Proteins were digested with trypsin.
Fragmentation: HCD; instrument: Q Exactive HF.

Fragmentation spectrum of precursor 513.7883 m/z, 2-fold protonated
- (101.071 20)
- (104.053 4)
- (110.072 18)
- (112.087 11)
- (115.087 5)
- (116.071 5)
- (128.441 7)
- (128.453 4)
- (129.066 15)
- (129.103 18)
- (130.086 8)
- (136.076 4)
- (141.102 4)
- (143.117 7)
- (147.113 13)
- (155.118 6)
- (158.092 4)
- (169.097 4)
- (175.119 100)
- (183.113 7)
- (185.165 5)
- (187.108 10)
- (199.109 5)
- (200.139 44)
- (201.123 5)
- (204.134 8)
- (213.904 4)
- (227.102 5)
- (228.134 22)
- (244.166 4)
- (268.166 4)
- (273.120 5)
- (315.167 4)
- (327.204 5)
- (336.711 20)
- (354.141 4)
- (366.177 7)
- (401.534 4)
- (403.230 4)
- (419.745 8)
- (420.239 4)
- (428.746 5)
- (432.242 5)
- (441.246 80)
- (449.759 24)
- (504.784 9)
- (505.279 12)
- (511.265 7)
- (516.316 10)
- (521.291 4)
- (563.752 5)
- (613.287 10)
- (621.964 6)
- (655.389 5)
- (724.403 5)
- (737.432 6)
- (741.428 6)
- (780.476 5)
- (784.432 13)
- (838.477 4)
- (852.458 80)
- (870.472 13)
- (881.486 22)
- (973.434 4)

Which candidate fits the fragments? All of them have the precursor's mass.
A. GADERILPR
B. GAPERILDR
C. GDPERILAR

The answer is B, GAPERILDR. The number of matched b and y ions is 4 for A, 9 for B and 2 for C.

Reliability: almost certain
Peaks accounted for: y1 (175.119) | b8 (852.458) | y7-NH3(2+) (441.246) | y7(2+) (449.759) | y7-NH3 (881.486) | a2 (101.071) | y5(2+) (336.711) | b2 (129.066) | y6-NH3 (784.432) | prec-NH3(2+) (505.279) | R-NH3 immonium (112.087) | y4 (516.316) | prec-H2O(2+) (504.784) | b5 (511.265) | b7 (737.432) | internal PE-CO (199.109) | internal PERILD (724.403) | y5-NH3 (655.389) | internal PE (227.102) | y2-NH3 (273.120) | y3 (403.230) | y1-NH3 (158.092) | internal AP-CO (141.102) | internal AP (169.097)